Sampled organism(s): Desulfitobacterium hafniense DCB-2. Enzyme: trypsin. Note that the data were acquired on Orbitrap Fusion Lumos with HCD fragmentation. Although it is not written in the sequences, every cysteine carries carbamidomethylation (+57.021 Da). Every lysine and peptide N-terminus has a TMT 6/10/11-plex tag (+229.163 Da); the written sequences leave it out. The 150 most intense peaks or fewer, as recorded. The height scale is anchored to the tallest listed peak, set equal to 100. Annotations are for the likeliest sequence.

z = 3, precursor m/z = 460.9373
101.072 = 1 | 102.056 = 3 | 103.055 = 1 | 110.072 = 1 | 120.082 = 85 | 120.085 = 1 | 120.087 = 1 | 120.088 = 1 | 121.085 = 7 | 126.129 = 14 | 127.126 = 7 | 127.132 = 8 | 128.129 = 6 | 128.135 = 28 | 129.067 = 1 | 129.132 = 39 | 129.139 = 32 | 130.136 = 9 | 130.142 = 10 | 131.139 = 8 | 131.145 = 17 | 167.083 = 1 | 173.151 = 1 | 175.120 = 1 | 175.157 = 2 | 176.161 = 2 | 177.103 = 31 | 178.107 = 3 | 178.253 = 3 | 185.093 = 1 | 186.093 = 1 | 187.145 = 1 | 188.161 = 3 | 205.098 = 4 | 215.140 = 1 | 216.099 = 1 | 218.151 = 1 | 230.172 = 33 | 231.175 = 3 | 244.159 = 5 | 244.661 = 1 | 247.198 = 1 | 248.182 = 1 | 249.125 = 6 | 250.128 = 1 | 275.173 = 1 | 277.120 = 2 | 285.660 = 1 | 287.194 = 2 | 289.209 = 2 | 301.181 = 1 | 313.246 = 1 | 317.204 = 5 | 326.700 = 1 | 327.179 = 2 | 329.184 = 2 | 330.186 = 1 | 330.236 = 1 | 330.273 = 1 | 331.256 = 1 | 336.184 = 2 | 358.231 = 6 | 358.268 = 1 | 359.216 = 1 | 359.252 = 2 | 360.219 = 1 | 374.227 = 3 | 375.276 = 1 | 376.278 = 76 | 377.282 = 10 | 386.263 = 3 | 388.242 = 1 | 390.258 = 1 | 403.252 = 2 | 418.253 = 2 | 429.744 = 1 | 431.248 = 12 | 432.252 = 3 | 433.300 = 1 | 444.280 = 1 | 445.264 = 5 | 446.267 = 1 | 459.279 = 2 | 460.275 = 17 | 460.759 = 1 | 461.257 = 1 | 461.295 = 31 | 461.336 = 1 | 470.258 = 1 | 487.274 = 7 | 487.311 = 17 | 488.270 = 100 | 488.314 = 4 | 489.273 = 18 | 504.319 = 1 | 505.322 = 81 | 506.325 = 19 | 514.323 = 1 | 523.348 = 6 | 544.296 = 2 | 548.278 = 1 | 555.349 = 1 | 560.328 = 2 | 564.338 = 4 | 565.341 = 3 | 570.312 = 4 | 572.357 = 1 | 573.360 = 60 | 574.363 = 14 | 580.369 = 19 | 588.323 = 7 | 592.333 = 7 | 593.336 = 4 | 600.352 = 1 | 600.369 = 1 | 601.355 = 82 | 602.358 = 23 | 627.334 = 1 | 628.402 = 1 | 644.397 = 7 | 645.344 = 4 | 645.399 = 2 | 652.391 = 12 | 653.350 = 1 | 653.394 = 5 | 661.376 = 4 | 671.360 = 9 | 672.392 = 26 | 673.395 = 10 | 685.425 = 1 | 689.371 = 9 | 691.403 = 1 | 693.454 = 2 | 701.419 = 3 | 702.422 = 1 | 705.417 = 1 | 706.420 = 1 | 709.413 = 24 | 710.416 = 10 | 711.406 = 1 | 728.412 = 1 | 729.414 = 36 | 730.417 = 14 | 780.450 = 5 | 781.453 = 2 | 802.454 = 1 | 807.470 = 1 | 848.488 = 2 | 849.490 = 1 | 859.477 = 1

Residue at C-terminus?
K (lysine).

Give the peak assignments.
376.28,y1 +K
505.32,y2 +E
652.39,y3 +F
326.70,y3 2+
709.41,y4 +G
780.45,y5 +A
317.20,b1 +S
374.23,b2 +G
431.25,b3 +G
488.27,b4 +G
601.36,b5 +L
672.39,b6 +A
729.41,b7 +G
358.27,y1-H2O
359.25,y1-NH3
487.31,y2-H2O
244.16,y2-H2O 2+
691.40,y4-H2O
470.26,b4-H2O
711.41,b7-H2O
289.21,a1
403.25,a3
460.28,a4
573.36,a5
644.40,a6
701.42,a7
101.07,int AG-CO
129.07,int AG
177.10,int GF-CO
205.10,int GF
249.13,int FE-CO
277.12,int FE
102.06,imm E
120.08,imm F
230.17,intact tag
126.13,reporter ion
127.13,reporter ion
127.13,reporter ion
128.13,reporter ion
128.14,reporter ion
129.13,reporter ion
129.14,reporter ion
130.14,reporter ion
130.14,reporter ion
131.14,reporter ion
131.15,reporter ion
178.11,int GF-CO isotope
231.18,intact tag isotope
244.66,y2-H2O 2+ isotope
250.13,int FE-CO isotope
377.28,y1 isotope
432.25,b3 isotope
488.31,y2-H2O isotope
489.27,b4 isotope
506.33,y2 isotope
574.36,a5 isotope
602.36,b5 isotope
645.40,a6 isotope
653.39,y3 isotope
673.40,b6 isotope
702.42,a7 isotope
710.42,y4 isotope
730.42,b7 isotope
781.45,y5 isotope

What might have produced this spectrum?
SGGGLAGFEK
Conf.: confident

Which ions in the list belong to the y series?
y1, y2, y3, y4 and y5.

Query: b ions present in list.
b1, b2, b3, b4, b5, b6 and b7.